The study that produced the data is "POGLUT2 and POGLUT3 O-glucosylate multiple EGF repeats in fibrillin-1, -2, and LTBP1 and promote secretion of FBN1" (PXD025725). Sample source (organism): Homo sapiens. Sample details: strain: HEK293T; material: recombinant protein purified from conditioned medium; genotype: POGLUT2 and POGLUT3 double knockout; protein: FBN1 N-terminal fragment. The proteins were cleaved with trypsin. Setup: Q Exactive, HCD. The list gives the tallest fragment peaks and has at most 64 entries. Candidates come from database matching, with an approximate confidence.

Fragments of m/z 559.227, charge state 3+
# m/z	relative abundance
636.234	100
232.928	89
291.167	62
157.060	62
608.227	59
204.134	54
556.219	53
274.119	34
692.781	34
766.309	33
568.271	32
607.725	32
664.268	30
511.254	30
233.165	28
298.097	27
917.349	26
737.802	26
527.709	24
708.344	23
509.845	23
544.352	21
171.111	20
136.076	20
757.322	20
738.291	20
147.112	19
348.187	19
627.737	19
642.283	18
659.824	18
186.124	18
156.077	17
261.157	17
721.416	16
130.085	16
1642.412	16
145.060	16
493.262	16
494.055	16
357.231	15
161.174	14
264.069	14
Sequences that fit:
1. GSFIC(cam)H(cam)C(cam)DMGYSGK: 75%
Fragment matches:
130.085	y1-NH3
136.076	Y immonium
145.060	b2
147.112	y1
186.124	y2-H2O
204.134	y2
233.165	internal FI-CO
261.157	internal FI
274.119	b3-H2O
291.167	y3
511.254	y5
556.219	y9^2+
636.234	y10^2+
642.283	y6
692.781	y11^2+
757.322	y7
766.309	y12^2+
917.349	y8